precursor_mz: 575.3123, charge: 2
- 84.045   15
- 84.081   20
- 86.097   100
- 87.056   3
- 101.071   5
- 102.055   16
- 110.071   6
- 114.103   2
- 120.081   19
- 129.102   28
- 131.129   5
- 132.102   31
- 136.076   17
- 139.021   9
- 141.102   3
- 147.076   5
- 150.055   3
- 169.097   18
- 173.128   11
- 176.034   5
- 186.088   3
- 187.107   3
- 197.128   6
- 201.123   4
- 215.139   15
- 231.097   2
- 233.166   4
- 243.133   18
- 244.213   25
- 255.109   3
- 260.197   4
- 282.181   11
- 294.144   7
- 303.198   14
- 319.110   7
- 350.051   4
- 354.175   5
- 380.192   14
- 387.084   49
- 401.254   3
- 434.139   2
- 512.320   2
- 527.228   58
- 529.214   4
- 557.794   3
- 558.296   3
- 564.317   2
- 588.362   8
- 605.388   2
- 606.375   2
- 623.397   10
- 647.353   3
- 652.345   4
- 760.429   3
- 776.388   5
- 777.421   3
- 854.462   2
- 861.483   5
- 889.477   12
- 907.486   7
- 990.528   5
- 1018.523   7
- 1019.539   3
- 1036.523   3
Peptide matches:
- LELRTFEEL | near certain
Mods: none
Formula: C52H84N12O17
Precursor error: +2.0 ppm
Explained intensity: 39%
Bond coverage: 6 of 8
Species: Homo sapiens
Precursor neutral mass: 1148.610 Da
Peak assignments: y1 132.102, y7 907.486, y8 1036.523, b2 243.133, b4 512.320, b6 760.429, b7 889.477, b8 1018.523, y6-H2O 776.388, a2 215.139, a7 861.483, a8 990.528, imm. E-H2O 84.045, imm. L/I 86.097, imm. E 102.055, imm. F 120.081

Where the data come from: Taxon: Homo sapiens. Recorded for this sample: material: kidney tumour tissue; clinical group: renal cell carcinoma; extract: HLA class I immunopeptides (W6/32 immunoprecipitation); fraction: 7. Digestion protocol: none (no protease). The peptides were measured on Q Exactive HF.